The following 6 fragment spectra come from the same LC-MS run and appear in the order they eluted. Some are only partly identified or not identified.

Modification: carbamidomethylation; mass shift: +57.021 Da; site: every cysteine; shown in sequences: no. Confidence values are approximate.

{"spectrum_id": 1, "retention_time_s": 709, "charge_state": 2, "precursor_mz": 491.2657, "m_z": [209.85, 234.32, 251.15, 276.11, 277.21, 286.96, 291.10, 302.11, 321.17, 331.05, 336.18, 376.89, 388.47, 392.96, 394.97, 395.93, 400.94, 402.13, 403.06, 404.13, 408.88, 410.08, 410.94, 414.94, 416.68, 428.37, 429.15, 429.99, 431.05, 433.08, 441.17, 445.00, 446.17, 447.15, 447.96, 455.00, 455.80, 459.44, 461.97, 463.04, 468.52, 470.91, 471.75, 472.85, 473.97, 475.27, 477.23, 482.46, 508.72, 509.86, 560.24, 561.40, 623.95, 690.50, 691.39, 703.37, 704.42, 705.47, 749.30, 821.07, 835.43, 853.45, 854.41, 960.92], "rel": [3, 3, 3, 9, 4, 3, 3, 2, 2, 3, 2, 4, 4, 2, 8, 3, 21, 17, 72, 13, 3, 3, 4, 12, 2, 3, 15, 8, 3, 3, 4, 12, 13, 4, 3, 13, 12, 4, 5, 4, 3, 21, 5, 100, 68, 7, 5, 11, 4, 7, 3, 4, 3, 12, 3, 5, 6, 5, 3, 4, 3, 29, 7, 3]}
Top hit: no reliable match

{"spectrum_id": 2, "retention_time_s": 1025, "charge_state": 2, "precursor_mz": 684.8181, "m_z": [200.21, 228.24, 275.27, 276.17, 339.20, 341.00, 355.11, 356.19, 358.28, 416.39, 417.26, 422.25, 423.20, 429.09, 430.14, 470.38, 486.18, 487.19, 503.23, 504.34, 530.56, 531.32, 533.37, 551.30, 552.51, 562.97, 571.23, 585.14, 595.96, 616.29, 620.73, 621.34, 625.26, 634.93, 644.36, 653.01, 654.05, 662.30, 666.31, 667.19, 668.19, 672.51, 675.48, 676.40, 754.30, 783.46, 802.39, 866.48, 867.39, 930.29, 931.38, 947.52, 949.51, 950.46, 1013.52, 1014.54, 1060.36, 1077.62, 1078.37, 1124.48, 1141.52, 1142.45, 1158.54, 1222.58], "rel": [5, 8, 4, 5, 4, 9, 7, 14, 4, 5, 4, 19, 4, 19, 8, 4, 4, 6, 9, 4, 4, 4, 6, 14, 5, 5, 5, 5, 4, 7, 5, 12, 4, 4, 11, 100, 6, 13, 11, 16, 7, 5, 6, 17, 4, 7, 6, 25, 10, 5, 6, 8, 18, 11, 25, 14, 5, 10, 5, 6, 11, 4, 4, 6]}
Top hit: NLQM(+15.99)WEEM(+15.99)KK
How sure: 0.99
Modified residues: oxidation on M4 and oxidation on M8
Theoretical neutral mass: 1367.6214 Da
Precursor mass error: +0.2 ppm
Intensity explained: 39%
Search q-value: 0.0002
Residues whose order the peaks leave open: N1-L2
Matched peaks:
mz,ion
1013.52,y7
866.48,y6
422.25,y3
1014.54,y7 M+1
551.30,y4
356.19,b3
662.30,y5-H2O
1141.52,y8
867.39,y6 M+1
341.00,y5 2+
503.23,b4
228.24,b2
947.52,b7
533.37,y4-H2O
1222.58,b9
1124.48,y8-NH3
571.23,y8 2+
200.21,a2
930.29,b7-NH3
423.20,y3 M+1
1142.45,y8 M+1
275.27,y2
339.20,b3-NH3
504.34,b4 M+1
486.18,b4-NH3

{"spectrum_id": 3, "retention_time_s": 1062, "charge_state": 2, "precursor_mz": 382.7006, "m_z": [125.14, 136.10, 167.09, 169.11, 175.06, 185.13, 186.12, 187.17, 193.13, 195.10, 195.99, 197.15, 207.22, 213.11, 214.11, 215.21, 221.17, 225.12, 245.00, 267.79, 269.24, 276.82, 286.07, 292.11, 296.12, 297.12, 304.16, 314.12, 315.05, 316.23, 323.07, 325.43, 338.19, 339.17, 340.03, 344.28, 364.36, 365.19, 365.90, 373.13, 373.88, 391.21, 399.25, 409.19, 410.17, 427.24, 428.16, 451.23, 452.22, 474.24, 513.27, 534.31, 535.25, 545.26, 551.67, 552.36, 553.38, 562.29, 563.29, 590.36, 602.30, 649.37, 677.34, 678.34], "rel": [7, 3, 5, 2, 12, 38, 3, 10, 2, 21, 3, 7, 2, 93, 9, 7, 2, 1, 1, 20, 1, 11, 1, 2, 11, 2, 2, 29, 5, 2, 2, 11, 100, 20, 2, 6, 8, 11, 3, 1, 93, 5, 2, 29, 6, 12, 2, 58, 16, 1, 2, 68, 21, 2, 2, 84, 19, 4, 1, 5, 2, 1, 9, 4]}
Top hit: unidentified

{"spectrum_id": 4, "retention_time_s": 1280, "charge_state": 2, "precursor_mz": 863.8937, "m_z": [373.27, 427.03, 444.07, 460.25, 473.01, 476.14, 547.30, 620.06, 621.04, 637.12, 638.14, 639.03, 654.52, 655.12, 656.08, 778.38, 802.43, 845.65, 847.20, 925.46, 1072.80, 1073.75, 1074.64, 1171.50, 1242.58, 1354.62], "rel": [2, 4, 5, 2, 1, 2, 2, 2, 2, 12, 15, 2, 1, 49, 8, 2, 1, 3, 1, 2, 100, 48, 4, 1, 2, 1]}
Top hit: GVLSQAM(+15.99)VM(+15.99)CASSPEK
How sure: 0.90
Modified residues: oxidation on M7 and oxidation on M9
Theoretical neutral mass: 1725.7736 Da
Precursor mass error: -0.4 ppm
Intensity explained: 5%
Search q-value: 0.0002
Residues whose order the peaks leave open: G1-Q5, A6-V8, C10-A11, P14-K16
Matched peaks:
mz,ion
1242.58,y11
373.27,y3
547.30,y5
925.46,y8
778.38,y7
460.25,y4
802.43,b8
1354.62,b13

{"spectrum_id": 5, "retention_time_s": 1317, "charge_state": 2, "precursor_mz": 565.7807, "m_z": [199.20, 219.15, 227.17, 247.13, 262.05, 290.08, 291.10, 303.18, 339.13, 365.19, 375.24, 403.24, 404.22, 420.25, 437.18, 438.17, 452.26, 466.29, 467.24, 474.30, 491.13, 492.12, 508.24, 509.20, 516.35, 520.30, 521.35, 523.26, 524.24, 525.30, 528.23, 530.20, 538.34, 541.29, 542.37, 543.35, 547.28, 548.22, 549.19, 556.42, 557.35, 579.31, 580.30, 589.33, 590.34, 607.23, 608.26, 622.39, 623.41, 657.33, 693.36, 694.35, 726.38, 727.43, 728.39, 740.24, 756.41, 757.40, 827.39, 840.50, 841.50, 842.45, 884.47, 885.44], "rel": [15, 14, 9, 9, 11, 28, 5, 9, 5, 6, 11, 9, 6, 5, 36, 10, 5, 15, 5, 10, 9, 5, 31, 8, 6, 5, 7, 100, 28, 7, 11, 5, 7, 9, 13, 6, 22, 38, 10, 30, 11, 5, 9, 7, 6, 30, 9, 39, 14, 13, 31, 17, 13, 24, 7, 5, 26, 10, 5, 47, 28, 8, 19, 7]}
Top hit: VFQVEYAM(+15.99)K
How sure: 0.85
Could also be: something unlisted - 0.15
Modified residues: oxidation on M8
Theoretical neutral mass: 1129.5478 Da
Precursor mass error: -0.8 ppm
Intensity explained: 15%
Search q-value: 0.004
Residues whose order the peaks leave open: A7-K9
Matched peaks:
mz,ion
756.41,y6
884.47,y7
219.15,a2
657.33,y5
375.24,b3
528.23,y4
757.40,y6 M+1
474.30,b4
247.13,b2
885.44,y7 M+1
516.35,y8 2+
365.19,y3

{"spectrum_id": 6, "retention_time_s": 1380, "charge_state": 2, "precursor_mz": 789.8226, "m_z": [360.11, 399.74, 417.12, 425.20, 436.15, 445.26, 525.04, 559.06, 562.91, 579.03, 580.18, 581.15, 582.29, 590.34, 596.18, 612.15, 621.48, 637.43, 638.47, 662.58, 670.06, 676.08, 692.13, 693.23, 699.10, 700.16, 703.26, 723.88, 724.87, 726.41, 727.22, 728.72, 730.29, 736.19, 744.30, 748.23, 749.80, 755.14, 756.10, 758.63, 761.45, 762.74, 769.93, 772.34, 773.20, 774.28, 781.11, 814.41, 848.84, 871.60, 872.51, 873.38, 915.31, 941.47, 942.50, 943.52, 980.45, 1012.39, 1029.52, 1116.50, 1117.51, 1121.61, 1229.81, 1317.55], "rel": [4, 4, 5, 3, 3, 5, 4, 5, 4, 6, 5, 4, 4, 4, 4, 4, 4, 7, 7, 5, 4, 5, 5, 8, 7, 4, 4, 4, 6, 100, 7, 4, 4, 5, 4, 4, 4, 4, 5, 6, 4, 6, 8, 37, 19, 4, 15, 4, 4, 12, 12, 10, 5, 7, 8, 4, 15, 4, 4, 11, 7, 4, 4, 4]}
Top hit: DM(+15.99)SISNTTM(+15.99)DEFR
How sure: 0.55
Could also be: something unlisted - 0.45
Matched peaks:
mz,ion
781.11,precursor-H2O 2+
1116.50,y9
1117.51,y9 M+1
445.26,b4-H2O
915.31,y7
814.41,y6
1029.52,y8
748.23,b7-NH3
1012.39,y8-NH3

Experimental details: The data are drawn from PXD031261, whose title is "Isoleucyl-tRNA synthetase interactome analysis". This sample is of Homo sapiens origin. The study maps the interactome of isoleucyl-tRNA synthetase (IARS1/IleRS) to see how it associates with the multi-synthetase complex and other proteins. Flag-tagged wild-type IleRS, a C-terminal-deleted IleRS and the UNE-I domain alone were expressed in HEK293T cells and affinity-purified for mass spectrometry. Digestion was done with trypsin. For these measurements the instrument was Orbitrap Fusion Lumos. Fragment tolerance: 0.5 m/z.